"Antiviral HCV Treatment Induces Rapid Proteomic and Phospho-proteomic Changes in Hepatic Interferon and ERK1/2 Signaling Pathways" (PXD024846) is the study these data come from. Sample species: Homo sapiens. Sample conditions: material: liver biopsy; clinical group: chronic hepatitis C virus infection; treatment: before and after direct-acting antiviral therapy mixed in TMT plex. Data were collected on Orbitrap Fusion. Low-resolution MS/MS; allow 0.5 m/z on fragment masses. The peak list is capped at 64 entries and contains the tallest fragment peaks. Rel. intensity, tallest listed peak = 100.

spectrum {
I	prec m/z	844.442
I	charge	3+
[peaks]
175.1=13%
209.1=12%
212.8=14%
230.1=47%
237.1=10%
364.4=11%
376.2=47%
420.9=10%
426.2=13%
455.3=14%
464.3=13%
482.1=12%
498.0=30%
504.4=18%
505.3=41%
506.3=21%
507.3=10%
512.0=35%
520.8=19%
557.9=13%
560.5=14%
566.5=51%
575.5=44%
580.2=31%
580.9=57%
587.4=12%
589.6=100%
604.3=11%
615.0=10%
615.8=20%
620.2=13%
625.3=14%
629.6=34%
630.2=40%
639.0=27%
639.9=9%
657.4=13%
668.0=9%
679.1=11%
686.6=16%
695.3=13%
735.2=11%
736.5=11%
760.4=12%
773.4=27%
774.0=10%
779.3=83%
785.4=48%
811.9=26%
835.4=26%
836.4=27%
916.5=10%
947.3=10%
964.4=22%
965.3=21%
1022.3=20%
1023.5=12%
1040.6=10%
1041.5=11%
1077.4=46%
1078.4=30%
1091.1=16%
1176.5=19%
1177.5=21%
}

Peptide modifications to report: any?
Yes, this peptide carries a TMT 6/10/11-plex tag on the N-terminus, a TMT 6/10/11-plex tag on K1, phosphorylation on S3, phosphorylation on S5 and a TMT 6/10/11-plex tag on K15.

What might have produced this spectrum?
[+229.1629]-K[+229.1629]AS[+79.9663]LS[+79.9663]LHVLETNDEK[+229.1629] - secure

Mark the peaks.
566.5 (b10+++); 376.2 (y1); 1077.4 (y7); 505.3 (y2); 629.6 (b7-H3PO4++); 835.4 (y5); 811.9 (precursor-H3PO4+++); 964.4 (y6); 1176.5 (y8); 504.4 (b5-H3PO4++); 620.2 (y3); 657.4 (y9++); 587.4 (b1); 679.1 (b8-H3PO4++); 364.4 (b3-H3PO4++); 420.9 (b4-H3PO4++)

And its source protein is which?
Solute carrier organic anion transporter family member 1B1 (SLCO1B1, Q9Y6L6), residues 291 to 305.

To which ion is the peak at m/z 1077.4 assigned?
That peak, m/z 1077.4, is y7: the last 7 residues (LETNDEK), charge 1+.